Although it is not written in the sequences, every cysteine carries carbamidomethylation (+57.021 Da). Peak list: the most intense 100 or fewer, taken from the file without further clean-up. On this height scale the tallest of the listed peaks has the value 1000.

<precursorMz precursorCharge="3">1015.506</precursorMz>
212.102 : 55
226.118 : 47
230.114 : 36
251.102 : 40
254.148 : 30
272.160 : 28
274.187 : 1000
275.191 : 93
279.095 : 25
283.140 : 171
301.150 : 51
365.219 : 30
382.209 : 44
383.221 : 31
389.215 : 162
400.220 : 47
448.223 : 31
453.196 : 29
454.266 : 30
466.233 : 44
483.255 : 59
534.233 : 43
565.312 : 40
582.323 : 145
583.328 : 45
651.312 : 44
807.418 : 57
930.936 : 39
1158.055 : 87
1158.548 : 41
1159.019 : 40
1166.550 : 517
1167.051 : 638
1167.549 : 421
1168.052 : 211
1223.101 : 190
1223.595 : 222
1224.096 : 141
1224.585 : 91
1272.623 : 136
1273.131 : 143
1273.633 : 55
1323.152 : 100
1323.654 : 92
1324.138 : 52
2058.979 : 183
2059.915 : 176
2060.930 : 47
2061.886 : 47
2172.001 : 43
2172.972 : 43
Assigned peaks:
mz,ion
212.102,internal QT-H2O
230.114,internal QT
254.148,b3-H2O
272.160,b3
274.187,y2
275.191,y2 M+1
283.140,internal AQT-H2O
301.150,internal AQT
382.209,b4-H2O
389.215,y3
400.220,b4
483.255,b5-H2O
534.233,internal DRFD
582.323,b6-H2O
583.328,b6-H2O M+1
651.312,y5
807.418,y6
1158.055,y20-NH3(2+)
1158.548,y20-NH3(2+) M+1
1166.550,y20(2+)
1167.051,y20(2+) M+1
1167.549,y20(2+) M+2
1168.052,y20(2+) M+3
1223.101,y21(2+)
1223.595,y21(2+) M+1
1224.096,y21(2+) M+2
1272.623,y22(2+)
1273.131,y22(2+) M+1
1273.633,y22(2+) M+2
1323.152,y23(2+)
1323.654,y23(2+) M+1
Possible peptides:
- SIAQTVLPTFQSAFGLNAEFDRFDDVR (prob. 90%)
Mods: none; Explained intensity: 82%; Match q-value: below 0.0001; Source protein: Lipoxygenase (LOX9, I1KH67); Position in protein: 289-315; Organism: Glycine max; Stretches of unproven order: S1-A3, P8-D21, F23-D24, V26-R27

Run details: Taxonomy: Glycine max. Sample details: material: leaf; setting: growth chamber, vermiculite; time: 28 days after planting. The proteins underwent trypsin digestion. Acquisition was done on Q Exactive HF.